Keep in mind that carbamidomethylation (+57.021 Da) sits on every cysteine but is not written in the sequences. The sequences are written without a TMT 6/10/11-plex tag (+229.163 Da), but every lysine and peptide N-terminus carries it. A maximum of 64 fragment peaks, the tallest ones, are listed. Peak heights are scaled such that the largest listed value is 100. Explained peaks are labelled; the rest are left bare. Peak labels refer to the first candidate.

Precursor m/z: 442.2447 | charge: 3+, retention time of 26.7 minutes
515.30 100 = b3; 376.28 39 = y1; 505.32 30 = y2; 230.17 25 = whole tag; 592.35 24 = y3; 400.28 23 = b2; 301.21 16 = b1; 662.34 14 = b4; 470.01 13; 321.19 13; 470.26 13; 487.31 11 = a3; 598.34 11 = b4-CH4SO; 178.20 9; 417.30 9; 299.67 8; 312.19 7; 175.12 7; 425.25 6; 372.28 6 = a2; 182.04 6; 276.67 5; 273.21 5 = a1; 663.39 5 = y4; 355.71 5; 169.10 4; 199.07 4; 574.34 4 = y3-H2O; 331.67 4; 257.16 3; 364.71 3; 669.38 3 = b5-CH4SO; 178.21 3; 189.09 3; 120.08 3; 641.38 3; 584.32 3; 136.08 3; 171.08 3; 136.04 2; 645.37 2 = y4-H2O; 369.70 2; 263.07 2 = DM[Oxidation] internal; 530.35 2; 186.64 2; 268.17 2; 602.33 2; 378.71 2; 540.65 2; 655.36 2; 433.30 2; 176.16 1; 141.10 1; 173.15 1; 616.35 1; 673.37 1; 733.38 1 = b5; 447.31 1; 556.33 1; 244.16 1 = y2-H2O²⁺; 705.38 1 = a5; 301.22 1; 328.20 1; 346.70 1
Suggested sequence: AVDM[Oxidation]ASEK
Estimated confidence: 99%
Other contenders: nothing close
Molecular formula: C50[13C]8H99N11[15N]2O19S
Calculated monoisotopic mass: 1323.7110 Da
Error: +1.0 ppm
Matched intensity: 65%
Bond coverage: 7 of 7
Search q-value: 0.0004

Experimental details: The specimen is from Mus musculus. Conditions of this sample: run type: fraction series; material: liver; genotype: Hlcs floxed; time: 24 h fasted; tmt mix: eGFP-injected control and iCre-injected Hlcs liver knockout; fraction: 19. Proteolysis was carried out with trypsin. Instrument = Orbitrap Fusion Lumos; fragmentation = HCD.